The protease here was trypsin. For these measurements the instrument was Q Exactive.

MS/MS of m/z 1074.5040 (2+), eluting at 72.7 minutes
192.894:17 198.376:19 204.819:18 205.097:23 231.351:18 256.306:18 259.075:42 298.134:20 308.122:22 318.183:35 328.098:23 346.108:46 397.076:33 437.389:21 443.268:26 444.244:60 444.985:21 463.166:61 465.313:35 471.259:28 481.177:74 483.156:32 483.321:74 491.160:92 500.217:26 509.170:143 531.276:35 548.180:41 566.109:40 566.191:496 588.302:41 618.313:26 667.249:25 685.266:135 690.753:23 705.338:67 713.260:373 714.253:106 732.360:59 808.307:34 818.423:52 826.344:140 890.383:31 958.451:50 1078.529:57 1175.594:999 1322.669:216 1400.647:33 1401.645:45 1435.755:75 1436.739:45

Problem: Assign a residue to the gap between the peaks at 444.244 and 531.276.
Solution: Gap: 87.032 | Match: serine (S) | Residue mass: 87.032

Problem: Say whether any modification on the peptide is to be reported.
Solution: Yes; cyclisation to pyroglutamate on the N-terminus and oxidation on M2.

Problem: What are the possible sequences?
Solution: [Gln->pyro-Glu]-QM[Oxidation]SYGFLFPPYLSSSPEAK (confidence 99%)

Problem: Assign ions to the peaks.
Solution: {"y4": 444.244, "y5": 531.276, "y6": 618.313, "y7": 705.338, "y8": 818.423, "y10": 1078.529, "y11": 1175.594, "y11 2+": 588.302, "y12": 1322.669, "y13": 1435.755, "b2": 259.075, "b3": 346.108, "b4": 509.170, "b5": 566.191, "b6": 713.260, "b7": 826.344, "b3-H2O": 328.098, "b4-H2O": 491.160, "b5-H2O": 548.180, "a4": 481.177, "a6": 685.266, "internal GF": 205.097, "internal SYG": 308.122, "internal GFL": 318.183, "internal PPYL": 471.259}

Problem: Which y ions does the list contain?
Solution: y4, y5, y6, y7, y8, y10, y11, y12 and y13.

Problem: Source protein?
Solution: Autotaxin (Enpp2, Q9R1E6), residues 674 to 692.

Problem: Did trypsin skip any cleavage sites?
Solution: Count: 0.

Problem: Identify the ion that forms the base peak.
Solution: m/z 1175.594 is assigned as y11, that is, the last 11 residues (PPYLSSSPEAK), charge 1+.